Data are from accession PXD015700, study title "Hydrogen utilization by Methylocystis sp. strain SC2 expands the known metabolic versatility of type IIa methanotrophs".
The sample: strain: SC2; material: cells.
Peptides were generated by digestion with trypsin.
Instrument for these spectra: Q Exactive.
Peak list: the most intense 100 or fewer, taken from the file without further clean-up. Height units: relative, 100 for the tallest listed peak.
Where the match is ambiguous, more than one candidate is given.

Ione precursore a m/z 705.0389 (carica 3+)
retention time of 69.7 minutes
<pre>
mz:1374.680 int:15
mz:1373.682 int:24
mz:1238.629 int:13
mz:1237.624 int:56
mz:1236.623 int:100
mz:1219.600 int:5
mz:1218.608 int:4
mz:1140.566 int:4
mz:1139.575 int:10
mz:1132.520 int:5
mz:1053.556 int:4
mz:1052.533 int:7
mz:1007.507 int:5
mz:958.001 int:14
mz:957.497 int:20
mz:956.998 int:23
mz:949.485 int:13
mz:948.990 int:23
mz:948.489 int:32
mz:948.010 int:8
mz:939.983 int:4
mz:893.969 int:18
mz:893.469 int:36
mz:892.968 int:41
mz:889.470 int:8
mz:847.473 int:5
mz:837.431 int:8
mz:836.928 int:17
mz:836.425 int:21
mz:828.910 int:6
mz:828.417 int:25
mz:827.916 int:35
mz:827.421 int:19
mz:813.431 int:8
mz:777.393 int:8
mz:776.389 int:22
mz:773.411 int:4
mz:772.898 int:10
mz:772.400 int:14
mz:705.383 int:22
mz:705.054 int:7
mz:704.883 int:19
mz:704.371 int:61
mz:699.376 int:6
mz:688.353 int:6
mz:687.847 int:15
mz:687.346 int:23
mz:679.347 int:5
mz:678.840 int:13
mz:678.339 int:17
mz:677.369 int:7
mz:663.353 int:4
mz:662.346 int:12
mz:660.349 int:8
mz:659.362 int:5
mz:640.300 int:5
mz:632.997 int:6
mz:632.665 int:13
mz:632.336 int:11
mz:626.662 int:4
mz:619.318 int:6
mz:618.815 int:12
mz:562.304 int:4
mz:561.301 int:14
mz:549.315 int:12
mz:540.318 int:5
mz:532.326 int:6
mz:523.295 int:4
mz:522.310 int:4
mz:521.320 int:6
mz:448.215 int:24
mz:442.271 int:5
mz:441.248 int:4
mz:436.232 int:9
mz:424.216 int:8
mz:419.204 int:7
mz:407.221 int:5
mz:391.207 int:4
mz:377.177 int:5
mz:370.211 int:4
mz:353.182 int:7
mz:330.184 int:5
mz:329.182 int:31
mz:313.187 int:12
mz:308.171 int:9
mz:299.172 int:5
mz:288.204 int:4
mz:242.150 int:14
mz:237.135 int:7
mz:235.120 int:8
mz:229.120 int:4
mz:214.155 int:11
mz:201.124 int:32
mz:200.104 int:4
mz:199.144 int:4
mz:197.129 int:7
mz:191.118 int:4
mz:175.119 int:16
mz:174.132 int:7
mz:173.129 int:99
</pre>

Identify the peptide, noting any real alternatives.
SLQIQAVHPSYINTIASDR
Posterior probability: 99%
Not ruled out: nothing close

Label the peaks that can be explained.
1236.623 [y11], 173.129 [a2], 1237.624 [y11 M+1], 892.968 [y16^2], 893.469 [y16^2 M+1], 827.916 [y15-17^2], 948.489 [y17-17^2], 201.124 [b2], 329.182 [b3], 828.417 [y15-17^2 M+1], 448.215 [y4], 1373.682 [y12], 956.998 [y17^2], 687.346 [y12^2], 948.990 [y17-17^2 M+1], 776.389 [y7], 836.425 [y15^2], 957.497 [y17^2 M+1], 827.421 [y15-18^2], 893.969 [y16^2 M+2], 836.928 [y15^2 M+1], 678.339 [y12-18^2], 175.119 [y1], 1374.680 [y12 M+1], 687.847 [y12^2 M+1], 242.150 [internal LQ], 772.400 [y14^2], 958.001 [y17^2 M+2], 561.301 [y5], 949.485 [y17-17^2 M+2], 1238.629 [y11 M+2], 678.840 [y12-18^2 M+1], 618.815 [y11^2], 313.187 [internal IQA], 662.346 [y6], 214.155 [internal LQ-28], 1139.575 [y10], 772.898 [y14^2 M+1], 308.171 [internal AVH], 436.232 [y8-18^2], 235.120 [internal HP], 837.431 [y15^2 M+2], 889.470 [y8], 777.393 [y7 M+1], 174.132 [a2 M+1], 237.135 [internal VH], 1052.533 [y9], 619.318 [y11^2 M+1], 688.353 [y12^2 M+2], 330.184 [b3 M+1], 377.177 [y3], 442.271 [b4], 679.347 [y12-18^2 M+2], 299.172 [internal QAV], 1219.600 [y11-17], 1218.608 [y11-18], 200.104 [internal QA], 370.211 [internal QIQ], 663.353 [y6 M+1], 441.248 [internal QIQA], 562.304 [y5 M+1]

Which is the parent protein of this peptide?
Twin-arginine translocation signal domain-containing protein (EHO51_14870, A0A3G8MBX6, Methylocystis rosea), residues 68 to 86; the same sequence is also encoded elsewhere (other genes: 1).

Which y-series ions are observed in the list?
y1, y3, y4, y5, y6, y7, y8, y9, y10, y11, y12, y14, y15, y16 and y17.

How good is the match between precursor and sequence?
The calculated m/z comes out at 705.0394, for an error of -0.7 ppm.